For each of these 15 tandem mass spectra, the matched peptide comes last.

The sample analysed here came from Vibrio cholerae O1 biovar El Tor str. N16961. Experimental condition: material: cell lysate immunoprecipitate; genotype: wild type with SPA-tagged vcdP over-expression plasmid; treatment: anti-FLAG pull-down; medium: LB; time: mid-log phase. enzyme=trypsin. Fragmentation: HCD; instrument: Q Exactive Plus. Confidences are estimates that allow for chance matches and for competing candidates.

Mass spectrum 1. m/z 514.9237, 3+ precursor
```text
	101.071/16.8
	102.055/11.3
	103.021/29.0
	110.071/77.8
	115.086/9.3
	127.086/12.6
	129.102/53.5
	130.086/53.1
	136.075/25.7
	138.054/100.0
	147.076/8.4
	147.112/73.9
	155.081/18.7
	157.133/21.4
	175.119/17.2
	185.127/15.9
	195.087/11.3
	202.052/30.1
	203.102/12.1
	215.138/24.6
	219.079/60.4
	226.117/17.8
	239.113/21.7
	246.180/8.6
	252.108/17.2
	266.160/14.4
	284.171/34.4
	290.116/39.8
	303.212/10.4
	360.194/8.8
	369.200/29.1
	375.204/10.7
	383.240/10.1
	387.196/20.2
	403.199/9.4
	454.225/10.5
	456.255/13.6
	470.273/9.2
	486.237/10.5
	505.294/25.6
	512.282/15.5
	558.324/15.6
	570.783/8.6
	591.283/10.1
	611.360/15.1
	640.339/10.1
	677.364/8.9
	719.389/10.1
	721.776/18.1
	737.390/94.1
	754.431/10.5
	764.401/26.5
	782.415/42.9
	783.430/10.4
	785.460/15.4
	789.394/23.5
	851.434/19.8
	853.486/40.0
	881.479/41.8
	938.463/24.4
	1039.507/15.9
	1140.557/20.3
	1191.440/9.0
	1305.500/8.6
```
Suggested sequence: AM[Oxidation]AITTSNPQEVHK
How sure: almost certain
Explained intensity: 56%
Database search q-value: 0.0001
Residues whose order the peaks leave open: A1-M2
Matched peaks:
101.07  immonium Q
102.06  immonium E
110.07  immonium H
129.10  y1-H2O
130.09  y1-NH3
147.11  y1
155.08  b2-CH4SO
157.13  int(AI-CO)
185.13  int(AI)
203.10  int(TT)
215.14  int(IT)
219.08  b2
226.12  b3-CH4SO
266.16  y2-H2O
284.17  y2
290.12  b3
360.19  y6-H2O++
369.20  y6++
375.20  a4
383.24  y3
403.20  b4
454.23  int(PQEV)
486.24  b5-H2O
512.28  y4
570.78  y10++
591.28  int(PQEVH)
640.34  y5
737.39  y6
851.43  y7
938.46  y8
1039.51  y9
1140.56  y10

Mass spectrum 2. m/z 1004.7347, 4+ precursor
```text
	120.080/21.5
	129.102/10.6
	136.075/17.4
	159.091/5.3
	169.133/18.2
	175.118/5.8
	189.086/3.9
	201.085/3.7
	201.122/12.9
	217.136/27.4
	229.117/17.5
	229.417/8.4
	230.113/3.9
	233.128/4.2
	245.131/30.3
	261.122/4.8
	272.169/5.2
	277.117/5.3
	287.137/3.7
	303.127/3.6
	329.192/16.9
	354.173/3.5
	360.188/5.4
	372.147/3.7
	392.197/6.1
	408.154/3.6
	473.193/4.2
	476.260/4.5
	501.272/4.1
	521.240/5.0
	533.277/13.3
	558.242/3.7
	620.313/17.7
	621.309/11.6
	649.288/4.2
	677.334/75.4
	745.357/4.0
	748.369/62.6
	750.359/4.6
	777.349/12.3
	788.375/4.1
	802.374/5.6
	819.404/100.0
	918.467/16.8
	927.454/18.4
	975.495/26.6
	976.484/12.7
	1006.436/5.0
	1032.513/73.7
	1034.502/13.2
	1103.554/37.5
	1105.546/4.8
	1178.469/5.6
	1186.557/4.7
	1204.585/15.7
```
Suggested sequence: IMFEGAQGTLLDIDHGTYPYVTSSNTTAGGVAAGSGFGPR
How sure: highly likely
Explained intensity: 82%
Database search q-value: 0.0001
Residues whose order the peaks leave open: I1-M2, G5-A6, G8-T26
Matched peaks:
120.08  immonium F
136.08  immonium Y
175.12  y1
189.09  int(TS)
201.12  int(VT)
217.14  a2
229.12  int(LD)
230.11  int(TAG)
233.13  int(YP-CO)
245.13  b2
261.12  int(YP)
272.17  y2
277.12  int(FE)
303.13  int(SNT)
329.19  y3
360.19  int(PYV)
392.20  b3
408.15  int(MFE)
476.26  y4
521.24  b4
533.28  y5
620.31  y6
649.29  b6
677.33  y7
745.36  y17-NH3++
748.37  y8
777.35  b7
788.38  y18-H2O++
802.37  y9-NH3
819.40  y9
918.47  y10
975.50  y11
1032.51  y12
1103.55  y13
1204.59  y14

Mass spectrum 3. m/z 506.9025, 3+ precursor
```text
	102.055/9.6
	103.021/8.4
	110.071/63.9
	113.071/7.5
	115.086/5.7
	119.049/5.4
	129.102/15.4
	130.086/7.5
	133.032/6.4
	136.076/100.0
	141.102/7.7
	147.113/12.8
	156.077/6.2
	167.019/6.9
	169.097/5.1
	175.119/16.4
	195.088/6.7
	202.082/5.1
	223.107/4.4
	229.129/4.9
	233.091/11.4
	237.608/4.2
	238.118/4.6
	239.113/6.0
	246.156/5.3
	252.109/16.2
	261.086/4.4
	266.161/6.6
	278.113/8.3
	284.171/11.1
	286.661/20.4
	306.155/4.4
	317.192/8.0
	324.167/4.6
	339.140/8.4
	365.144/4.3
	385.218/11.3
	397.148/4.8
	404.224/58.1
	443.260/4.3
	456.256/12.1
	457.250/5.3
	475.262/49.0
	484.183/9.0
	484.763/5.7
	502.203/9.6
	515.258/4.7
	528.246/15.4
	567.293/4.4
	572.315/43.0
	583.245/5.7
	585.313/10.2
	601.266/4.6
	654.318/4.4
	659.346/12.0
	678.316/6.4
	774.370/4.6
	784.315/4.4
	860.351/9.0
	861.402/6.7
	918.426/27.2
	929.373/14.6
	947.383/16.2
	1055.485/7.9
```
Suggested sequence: YNSVHGSDSPASAAR
How sure: almost certain
Explained intensity: 69%
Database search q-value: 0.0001
Residues whose order the peaks leave open: none
Matched peaks:
110.07  immonium H
136.08  immonium Y
141.10  int(PA-CO)
169.10  int(PA)
175.12  y1
195.09  int(HG)
202.08  int(NS)
229.13  y2-NH3
246.16  y2
261.09  b2-NH3
278.11  b2
286.66  y6++
306.16  int(SVH-H2O)
317.19  y3
324.17  int(SVH)
365.14  b3
397.15  int(HGSD)
404.22  y4
457.25  y5-H2O
475.26  y5
528.25  y11++
572.32  y6
601.27  b5
659.35  y7
678.32  y14++
774.37  y8
860.35  b8
861.40  y9
918.43  y10
929.37  b9-H2O
947.38  b9
1055.49  y11

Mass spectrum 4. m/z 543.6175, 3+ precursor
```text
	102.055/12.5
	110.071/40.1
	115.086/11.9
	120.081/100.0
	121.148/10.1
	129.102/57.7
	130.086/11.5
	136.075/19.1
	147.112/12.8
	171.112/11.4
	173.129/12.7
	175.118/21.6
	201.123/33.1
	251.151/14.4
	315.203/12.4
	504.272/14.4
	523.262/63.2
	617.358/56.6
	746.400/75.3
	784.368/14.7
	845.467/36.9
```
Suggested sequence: HISGQFNVELESIR
How sure: almost certain
Explained intensity: 77%
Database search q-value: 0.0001
Residues whose order the peaks leave open: H1-I2, S3-Q5, F6-N7, E11-I13
Matched peaks:
102.06  immonium E
110.07  immonium H
120.08  immonium F
173.13  int(IS-CO)
175.12  y1
201.12  int(IS)
251.15  b2
504.27  y4
523.26  b5
617.36  y5
746.40  y6
784.37  b7
845.47  y7

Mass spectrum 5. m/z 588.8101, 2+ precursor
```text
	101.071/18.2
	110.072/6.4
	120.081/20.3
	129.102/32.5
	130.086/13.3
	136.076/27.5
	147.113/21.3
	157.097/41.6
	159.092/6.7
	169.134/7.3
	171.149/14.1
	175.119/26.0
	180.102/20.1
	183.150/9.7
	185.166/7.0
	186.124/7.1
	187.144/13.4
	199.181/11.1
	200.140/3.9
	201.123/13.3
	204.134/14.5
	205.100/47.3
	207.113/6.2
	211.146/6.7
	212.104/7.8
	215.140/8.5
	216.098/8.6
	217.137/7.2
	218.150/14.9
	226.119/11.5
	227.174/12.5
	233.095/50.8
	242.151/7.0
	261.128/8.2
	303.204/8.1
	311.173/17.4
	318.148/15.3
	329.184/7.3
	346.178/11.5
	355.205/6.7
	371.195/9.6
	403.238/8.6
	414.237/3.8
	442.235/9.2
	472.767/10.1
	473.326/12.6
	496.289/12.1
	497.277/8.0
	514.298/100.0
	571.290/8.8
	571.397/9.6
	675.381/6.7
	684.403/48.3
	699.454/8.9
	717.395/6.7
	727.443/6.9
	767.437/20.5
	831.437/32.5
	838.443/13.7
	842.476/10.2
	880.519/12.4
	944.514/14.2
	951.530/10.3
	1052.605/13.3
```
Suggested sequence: TMIM[Oxidation]GIPNVGK
How sure: almost certain
Explained intensity: 48%
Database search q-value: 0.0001
Residues whose order the peaks leave open: T1-M2, G5-I6, P7-N8
Matched peaks:
129.10  y1-H2O
130.09  y1-NH3
147.11  y1
186.12  y2-H2O
204.13  y2
205.10  a2
233.10  b2
303.20  y3
311.17  int(PNV)
318.15  int(IM[Oxidation]G)
346.18  b3
472.77  y9++
514.30  y5
684.40  y7
767.44  y8-CH4SO
831.44  y8
880.52  y9-CH4SO
944.51  y9

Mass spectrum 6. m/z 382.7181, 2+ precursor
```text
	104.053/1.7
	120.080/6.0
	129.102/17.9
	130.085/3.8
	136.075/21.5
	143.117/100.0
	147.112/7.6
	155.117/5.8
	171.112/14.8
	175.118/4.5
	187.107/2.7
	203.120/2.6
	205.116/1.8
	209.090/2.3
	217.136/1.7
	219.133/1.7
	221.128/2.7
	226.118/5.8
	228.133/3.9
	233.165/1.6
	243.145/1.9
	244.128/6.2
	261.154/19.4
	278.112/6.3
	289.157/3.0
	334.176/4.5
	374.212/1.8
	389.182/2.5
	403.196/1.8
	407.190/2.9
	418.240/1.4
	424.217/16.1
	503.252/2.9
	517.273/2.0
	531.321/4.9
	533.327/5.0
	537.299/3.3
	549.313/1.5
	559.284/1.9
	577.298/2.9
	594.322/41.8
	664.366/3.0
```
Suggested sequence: GIGLYNK
How sure: almost certain
Explained intensity: 79%
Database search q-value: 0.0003
Residues whose order the peaks leave open: G1-I2
Matched peaks:
129.10  y1-H2O
130.09  y1-NH3
136.08  immonium Y
143.12  a2
147.11  y1
171.11  b2
228.13  b3
243.15  y2-H2O
244.13  y2-NH3
261.15  y2
278.11  int(YN)
334.18  int(GLY)
407.19  y3-NH3
424.22  y3
537.30  y4
577.30  y5-NH3
594.32  y5

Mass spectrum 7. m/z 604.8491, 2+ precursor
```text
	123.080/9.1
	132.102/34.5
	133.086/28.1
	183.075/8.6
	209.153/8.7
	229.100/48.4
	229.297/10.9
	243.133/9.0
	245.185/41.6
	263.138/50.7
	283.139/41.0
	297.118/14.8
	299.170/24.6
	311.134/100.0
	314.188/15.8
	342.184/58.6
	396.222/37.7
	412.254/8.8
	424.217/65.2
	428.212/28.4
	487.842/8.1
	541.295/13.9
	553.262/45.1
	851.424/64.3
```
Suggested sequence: [Gln->pyro-Glu]-QAGAIEGQLIII
How sure: almost certain
Explained intensity: 66%
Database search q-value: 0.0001
Residues whose order the peaks leave open: Q1-A2, G3-A4, G7-L9
Matched peaks:
132.10  y1
183.08  b2
243.13  int(IE)
245.19  y2
283.14  a4
299.17  int(GQL)
311.13  b4
396.22  a5
412.25  int(GQLI)
424.22  b5
428.21  int(IEGQ)
553.26  b6
851.42  b9

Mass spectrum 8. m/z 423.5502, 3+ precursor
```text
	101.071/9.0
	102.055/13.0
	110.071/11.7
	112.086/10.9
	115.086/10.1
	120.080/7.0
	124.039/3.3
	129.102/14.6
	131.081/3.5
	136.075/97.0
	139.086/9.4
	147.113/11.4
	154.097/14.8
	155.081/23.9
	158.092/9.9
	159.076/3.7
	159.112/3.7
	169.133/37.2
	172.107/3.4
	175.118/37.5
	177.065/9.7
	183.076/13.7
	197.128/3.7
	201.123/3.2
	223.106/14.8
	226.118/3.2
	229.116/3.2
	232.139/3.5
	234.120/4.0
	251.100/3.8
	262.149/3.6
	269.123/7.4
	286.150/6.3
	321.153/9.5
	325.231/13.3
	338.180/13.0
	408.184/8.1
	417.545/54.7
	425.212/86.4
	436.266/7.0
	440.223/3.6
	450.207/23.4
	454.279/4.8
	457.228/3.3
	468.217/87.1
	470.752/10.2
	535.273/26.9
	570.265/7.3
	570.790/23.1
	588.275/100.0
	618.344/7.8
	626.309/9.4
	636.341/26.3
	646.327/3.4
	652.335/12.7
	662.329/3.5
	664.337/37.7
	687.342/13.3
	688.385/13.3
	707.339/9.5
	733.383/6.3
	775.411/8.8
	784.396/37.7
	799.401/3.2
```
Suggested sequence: QAERPVYSYR
How sure: almost certain
Explained intensity: 72%
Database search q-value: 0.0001
Residues whose order the peaks leave open: none
Matched peaks:
101.07  a1
102.06  immonium E
112.09  immonium R-NH3
136.08  immonium Y
158.09  y1-NH3
169.13  int(PV-CO)
172.11  a2
175.12  y1
183.08  b2-NH3
197.13  int(PV)
223.11  int(YS-CO)
234.12  b4-H2O++
251.10  int(YS)
286.15  int(ER)
321.15  y2-NH3
338.18  y2
408.18  y3-NH3
417.55  parent-H2O+++
425.21  y3
457.23  b8-H2O++
468.22  b4-NH3
470.75  y7++
535.27  y8++
570.27  y4-H2O
570.79  y9++
588.28  y4
664.34  b6-NH3
687.34  y5
784.40  y6

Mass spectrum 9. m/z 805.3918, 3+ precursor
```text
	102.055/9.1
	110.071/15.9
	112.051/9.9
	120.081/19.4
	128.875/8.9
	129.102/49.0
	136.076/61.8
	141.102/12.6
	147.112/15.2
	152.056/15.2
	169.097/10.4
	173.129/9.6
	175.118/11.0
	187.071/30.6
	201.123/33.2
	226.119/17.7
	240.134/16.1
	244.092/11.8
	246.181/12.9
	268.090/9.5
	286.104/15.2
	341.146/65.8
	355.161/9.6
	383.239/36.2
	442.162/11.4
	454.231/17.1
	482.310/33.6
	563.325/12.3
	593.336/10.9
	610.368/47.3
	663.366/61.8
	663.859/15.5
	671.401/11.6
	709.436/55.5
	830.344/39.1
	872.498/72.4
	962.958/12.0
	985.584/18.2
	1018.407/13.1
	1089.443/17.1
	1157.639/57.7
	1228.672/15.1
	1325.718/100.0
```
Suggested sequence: LSGEGEAGEMGAPAGDLYVQVHVK
How sure: almost certain
Explained intensity: 86%
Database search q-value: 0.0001
Residues whose order the peaks leave open: L1-S2, G3-E9, M10-G11, G15-D16
Matched peaks:
102.06  immonium E
110.07  immonium H
129.10  y1-H2O
136.08  immonium Y
141.10  int(AP-CO)
147.11  y1
169.10  int(AP)
173.13  a2
187.07  int(GE)
201.12  b2
226.12  int(GAP)
240.13  b3-H2O
244.09  int(GEG)
246.18  y2
341.15  int(PAGD)
383.24  y3
454.23  int(PAGDL)
482.31  y4
593.34  y5-NH3
610.37  y5
663.37  y12++
709.44  y6
830.34  b9
872.50  y7
985.58  y8
1018.41  b11
1089.44  b12
1157.64  y10
1228.67  y11
1325.72  y12

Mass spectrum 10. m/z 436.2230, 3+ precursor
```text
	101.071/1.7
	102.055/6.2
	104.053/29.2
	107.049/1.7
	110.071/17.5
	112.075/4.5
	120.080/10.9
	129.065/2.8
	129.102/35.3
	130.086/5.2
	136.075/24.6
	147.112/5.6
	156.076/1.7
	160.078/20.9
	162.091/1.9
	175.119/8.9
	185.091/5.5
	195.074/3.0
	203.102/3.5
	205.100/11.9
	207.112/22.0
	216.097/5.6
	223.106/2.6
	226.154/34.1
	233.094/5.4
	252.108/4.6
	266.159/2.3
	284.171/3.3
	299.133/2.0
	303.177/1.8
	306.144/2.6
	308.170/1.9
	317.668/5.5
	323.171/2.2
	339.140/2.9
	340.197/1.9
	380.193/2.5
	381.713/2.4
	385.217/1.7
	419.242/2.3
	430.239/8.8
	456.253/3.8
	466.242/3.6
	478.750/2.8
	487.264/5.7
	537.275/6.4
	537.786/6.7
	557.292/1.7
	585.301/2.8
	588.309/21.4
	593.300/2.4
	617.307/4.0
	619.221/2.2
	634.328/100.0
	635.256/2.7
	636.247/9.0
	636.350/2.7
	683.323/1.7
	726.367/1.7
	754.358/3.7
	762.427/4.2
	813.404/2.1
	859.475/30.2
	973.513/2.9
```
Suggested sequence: MTTNPKPAYQR
How sure: almost certain
Explained intensity: 63%
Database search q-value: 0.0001
Residues whose order the peaks leave open: none
Matched peaks:
101.07  immonium Q
104.05  immonium M
136.08  immonium Y
175.12  y1
185.09  int(TT-H2O)
203.10  int(TT)
205.10  a2
216.10  int(TN)
226.15  int(PK)
233.09  b2
303.18  y2
306.14  a3
317.67  y5++
340.20  int(NPK)
381.71  y6++
430.24  y7++
466.24  y3
478.75  y8-NH3++
487.26  y8++
537.28  y4
537.79  y9++
588.31  y10++
617.31  y5-NH3
634.33  y5
762.43  y6
859.48  y7
973.51  y8

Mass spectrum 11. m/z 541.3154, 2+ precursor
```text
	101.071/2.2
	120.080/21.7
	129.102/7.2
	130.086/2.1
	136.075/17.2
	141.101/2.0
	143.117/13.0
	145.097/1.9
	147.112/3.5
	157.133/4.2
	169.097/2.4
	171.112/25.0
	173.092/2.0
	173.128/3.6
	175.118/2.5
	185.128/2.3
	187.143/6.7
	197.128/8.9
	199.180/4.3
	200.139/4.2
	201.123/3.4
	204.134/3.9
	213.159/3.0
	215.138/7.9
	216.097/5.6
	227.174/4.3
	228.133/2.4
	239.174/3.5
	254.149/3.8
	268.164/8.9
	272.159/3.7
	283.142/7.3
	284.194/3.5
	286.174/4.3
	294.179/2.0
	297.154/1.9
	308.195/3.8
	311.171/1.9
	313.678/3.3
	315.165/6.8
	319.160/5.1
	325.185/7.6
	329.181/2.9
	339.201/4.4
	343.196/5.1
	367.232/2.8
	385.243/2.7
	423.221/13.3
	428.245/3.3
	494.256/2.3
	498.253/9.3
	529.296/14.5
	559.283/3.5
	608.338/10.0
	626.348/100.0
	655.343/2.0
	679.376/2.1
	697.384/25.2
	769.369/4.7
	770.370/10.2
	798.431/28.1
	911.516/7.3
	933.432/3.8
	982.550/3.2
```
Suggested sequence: VAITAPPIDGK
How sure: almost certain
Explained intensity: 67%
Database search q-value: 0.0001
Residues whose order the peaks leave open: P7-I8
Matched peaks:
129.10  y1-H2O
130.09  y1-NH3
141.10  int(AP-CO)
143.12  a2
145.10  int(TA-CO)
147.11  y1
157.13  int(AI-CO)
169.10  int(AP)
171.11  b2
173.09  int(TA)
185.13  int(AI)
187.14  int(IT-CO)
197.13  int(IT-H2O)
204.13  y2
215.14  int(IT)
268.16  int(AIT-H2O)
284.19  b3
286.17  int(AIT)
308.20  int(PPI)
313.68  y6++
319.16  y3
367.23  b4-H2O
385.24  b4
423.22  int(PPID)
529.30  y5
608.34  y6-H2O
626.35  y6
679.38  y7-H2O
697.38  y7
798.43  y8
911.52  y9
982.55  y10

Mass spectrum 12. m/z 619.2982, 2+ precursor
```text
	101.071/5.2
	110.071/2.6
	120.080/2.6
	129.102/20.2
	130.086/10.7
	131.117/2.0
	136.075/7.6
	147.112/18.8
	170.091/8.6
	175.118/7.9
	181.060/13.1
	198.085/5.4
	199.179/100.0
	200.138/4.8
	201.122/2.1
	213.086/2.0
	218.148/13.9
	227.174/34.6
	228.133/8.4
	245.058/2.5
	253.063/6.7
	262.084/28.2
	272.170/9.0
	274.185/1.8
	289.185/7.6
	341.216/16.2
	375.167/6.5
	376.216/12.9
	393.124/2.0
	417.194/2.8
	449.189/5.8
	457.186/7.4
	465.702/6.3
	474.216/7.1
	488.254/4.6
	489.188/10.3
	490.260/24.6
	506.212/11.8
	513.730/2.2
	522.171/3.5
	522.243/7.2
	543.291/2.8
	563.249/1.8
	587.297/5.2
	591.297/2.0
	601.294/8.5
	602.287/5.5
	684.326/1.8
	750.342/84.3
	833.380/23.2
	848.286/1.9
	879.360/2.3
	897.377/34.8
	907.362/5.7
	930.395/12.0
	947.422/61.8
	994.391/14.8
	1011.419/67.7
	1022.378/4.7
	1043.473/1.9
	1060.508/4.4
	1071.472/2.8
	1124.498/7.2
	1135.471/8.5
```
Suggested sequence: LLNM[Oxidation]MENSAAK
How sure: almost certain
Explained intensity: 80%
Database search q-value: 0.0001
Residues whose order the peaks leave open: M5-E6
Matched peaks:
129.10  y1-H2O
130.09  y1-NH3
147.11  y1
199.18  a2
200.14  y2-H2O
201.12  y2-NH3
218.15  y2
227.17  b2
228.13  int(LN)
262.08  int(NM[Oxidation])
289.19  y3
341.22  b3
375.17  int(LNM[Oxidation])
376.22  y4
393.12  int(NM[Oxidation]M)
417.19  y8-CH4SO++
449.19  y8++
474.22  y9-CH4SO++
488.25  b4
490.26  y5
506.21  y9++
587.30  parent-CH4SO++
601.29  y6-H2O
750.34  y7
833.38  y8-CH4SO
879.36  y8-H2O
897.38  y8
947.42  y9-CH4SO
994.39  y9-NH3
1011.42  y9
1060.51  y10-CH4SO
1124.50  y10

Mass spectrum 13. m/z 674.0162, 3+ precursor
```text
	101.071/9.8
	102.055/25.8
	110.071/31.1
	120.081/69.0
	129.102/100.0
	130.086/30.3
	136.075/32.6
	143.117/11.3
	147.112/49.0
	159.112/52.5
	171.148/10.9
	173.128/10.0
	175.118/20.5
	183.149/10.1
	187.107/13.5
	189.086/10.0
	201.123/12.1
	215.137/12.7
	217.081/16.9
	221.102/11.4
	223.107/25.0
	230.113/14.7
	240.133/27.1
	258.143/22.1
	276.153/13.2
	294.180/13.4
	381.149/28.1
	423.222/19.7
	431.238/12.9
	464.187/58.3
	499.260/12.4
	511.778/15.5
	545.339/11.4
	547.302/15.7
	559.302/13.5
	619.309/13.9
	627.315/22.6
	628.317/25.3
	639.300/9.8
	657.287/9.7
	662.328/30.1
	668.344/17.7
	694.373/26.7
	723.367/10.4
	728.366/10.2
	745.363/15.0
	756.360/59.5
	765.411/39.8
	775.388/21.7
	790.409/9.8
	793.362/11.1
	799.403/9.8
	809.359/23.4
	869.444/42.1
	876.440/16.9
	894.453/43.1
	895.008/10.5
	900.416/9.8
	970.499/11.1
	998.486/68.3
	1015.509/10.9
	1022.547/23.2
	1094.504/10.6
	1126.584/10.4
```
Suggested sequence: VRNEQELEKEAGTLFEK
How sure: almost certain
Explained intensity: 57%
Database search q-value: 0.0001
Residues whose order the peaks leave open: V1-E4, G12-L14
Matched peaks:
101.07  immonium Q
102.06  immonium E
120.08  b2-NH3++
129.10  y1-H2O
130.09  y1-NH3
147.11  y1
215.14  int(TL)
230.11  int(AGT)
258.14  y2-H2O
276.15  y2
423.22  y3
499.26  b4
511.78  y9++
619.31  b10-H2O++
627.32  b5
628.32  b10++
668.34  parent-NH3+++
694.37  y6
728.37  a6
756.36  b6
765.41  y7
790.41  b14-H2O++
799.40  b14++
869.44  b7
876.44  y8-H2O
894.45  y8
998.49  b8
1022.55  y9
1126.58  b9

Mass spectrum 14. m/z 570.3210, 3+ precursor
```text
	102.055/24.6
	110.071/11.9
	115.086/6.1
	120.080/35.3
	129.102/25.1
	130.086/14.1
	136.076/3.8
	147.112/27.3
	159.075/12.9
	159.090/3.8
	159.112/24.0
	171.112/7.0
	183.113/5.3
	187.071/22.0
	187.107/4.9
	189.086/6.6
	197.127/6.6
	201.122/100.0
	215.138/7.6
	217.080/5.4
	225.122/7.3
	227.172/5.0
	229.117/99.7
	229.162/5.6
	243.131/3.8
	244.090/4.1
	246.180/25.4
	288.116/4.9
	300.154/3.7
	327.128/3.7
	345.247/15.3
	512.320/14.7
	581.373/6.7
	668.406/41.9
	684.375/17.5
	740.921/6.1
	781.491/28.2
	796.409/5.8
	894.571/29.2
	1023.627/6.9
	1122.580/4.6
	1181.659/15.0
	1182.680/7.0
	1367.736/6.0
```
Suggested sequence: VEIGEGTELLSHVVVK
How sure: almost certain
Explained intensity: 78%
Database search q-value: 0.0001
Residues whose order the peaks leave open: V1-E2, G4-T7, H12-V13
Matched peaks:
102.06  immonium E
110.07  immonium H
129.10  y1-H2O
130.09  y1-NH3
147.11  y1
159.08  int(GT)
171.11  int(IG)
187.07  int(GE)
201.12  a2
215.14  int(EI-CO)
225.12  int(EI-H2O)
227.17  int(LL)
229.12  b2
243.13  int(EI)
244.09  int(GEG)
246.18  y2
288.12  int(EGT)
300.15  int(EIG)
345.25  y3
581.37  y5
668.41  y6
684.38  y13++
740.92  y14++
781.49  y7
894.57  y8
1023.63  y9
1367.74  y13

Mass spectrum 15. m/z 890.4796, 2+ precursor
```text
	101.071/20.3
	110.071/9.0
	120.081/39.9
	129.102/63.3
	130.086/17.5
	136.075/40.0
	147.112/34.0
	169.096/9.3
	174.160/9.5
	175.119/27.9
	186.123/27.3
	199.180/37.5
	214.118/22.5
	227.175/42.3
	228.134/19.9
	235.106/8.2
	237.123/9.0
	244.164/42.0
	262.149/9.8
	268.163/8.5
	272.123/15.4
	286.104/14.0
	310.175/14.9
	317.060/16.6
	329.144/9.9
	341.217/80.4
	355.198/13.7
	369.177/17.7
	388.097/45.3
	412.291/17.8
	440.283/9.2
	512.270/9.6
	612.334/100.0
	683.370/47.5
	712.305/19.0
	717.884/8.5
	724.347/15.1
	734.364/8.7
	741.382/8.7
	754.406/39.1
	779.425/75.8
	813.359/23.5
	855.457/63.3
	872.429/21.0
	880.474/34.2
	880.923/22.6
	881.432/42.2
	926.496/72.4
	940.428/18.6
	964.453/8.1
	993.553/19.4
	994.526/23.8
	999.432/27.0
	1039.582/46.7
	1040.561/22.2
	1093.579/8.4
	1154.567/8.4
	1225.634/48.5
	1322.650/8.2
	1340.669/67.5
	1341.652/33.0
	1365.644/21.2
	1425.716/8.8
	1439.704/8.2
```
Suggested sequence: LLNVDGELATAAPAAEPK
How sure: almost certain
Explained intensity: 57%
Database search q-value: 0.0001
Residues whose order the peaks leave open: A12-E16
Matched peaks:
129.10  y1-H2O
130.09  y1-NH3
147.11  y1
169.10  int(AP)
186.12  int(NV-CO)
199.18  a2
214.12  int(NV)
227.18  b2
228.13  int(LN)
244.16  y2
272.12  int(VDG)
329.14  int(NVD)
341.22  b3
355.20  y3-H2O
369.18  int(PAAE)
412.29  a4
440.28  b4
612.33  b6
683.37  y7
724.35  b7-NH3
741.38  b7
754.41  y8
855.46  y9
926.50  y10
1039.58  y11
1225.63  y13
1322.65  y14-H2O
1340.67  y14